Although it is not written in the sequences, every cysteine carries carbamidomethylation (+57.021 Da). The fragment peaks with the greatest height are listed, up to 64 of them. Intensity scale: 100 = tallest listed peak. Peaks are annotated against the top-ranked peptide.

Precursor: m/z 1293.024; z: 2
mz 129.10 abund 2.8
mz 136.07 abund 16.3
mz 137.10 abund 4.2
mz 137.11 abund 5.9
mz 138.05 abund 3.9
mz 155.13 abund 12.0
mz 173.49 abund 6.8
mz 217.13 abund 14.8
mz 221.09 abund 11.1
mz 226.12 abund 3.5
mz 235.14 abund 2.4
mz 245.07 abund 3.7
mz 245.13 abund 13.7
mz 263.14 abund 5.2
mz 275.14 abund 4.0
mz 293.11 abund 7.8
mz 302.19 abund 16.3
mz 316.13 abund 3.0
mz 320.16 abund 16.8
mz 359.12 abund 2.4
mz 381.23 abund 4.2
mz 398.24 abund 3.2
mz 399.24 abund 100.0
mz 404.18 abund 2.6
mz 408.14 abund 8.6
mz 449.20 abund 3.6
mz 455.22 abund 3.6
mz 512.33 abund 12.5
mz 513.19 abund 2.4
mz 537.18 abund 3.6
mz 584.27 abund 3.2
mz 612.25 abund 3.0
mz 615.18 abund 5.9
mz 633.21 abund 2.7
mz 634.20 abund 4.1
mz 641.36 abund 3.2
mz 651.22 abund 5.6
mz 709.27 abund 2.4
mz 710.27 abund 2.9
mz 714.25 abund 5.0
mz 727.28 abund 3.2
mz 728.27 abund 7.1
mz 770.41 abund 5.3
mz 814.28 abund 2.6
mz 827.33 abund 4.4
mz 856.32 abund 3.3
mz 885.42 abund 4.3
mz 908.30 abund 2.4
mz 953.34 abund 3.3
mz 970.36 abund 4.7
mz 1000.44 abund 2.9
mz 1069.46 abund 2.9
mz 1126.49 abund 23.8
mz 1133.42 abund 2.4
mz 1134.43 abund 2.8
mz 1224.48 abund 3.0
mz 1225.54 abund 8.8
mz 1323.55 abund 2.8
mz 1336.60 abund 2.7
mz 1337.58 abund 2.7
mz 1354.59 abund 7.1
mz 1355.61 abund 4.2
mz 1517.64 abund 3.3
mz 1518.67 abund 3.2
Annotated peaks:
136.07 → Y immonium
137.11 → y1-H2O
155.13 → y1
217.13 → int(PF-CO)
221.09 → b2
235.14 → int(VY-CO)
245.07 → int(ED)
245.13 → int(PF)
263.14 → int(VY)
293.11 → int(YE)
302.19 → y2
320.16 → b3
359.12 → int(DEN)
381.23 → y3-H2O
399.24 → y3
408.14 → int(YED)
449.20 → int(GVYE)
512.33 → y4
537.18 → int(YEDE)
584.27 → a5
612.25 → b5
641.36 → y5
709.27 → b6-H2O
727.28 → b6
770.41 → y6
856.32 → b7
885.42 → y7
953.34 → b8-NH3
970.36 → b8
1000.44 → y8
1069.46 → y9-H3PO4
1126.49 → y10-H3PO4
1133.42 → b9
1134.43 → b9 isotope
1224.48 → y10
1225.54 → y11-H3PO4
1323.55 → y11
1354.59 → y12-H3PO4
1355.61 → y12-H3PO4 isotope
1517.64 → y13-H3PO4
1518.67 → y13-H3PO4 isotope
Peptide call: YGVYEDENYEVGS[+79.9663]DDEEIPFK[+8.0142]
Reliability: 99%
Next best: -
PTMs: phosphorylation on S13 and a heavy SILAC label on K21
Molecular formula: C105[13C]6H154N21[15N]2O46P
Matched intensity: 81%
Backbone bonds with an ion: 17 of 20
From protein: E3 ubiquitin-protein ligase RNF113A (RNF113A, O15541)
Species: Homo sapiens
Observed mass: 2584.033 Da
Residues the ladder does not order: Y1-G2, Y4-E5, G12-S13

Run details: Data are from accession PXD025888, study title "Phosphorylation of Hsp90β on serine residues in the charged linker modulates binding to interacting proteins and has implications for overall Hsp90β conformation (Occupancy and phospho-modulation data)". The origin of the sample is Homo sapiens. The spectra were recorded on Orbitrap Fusion.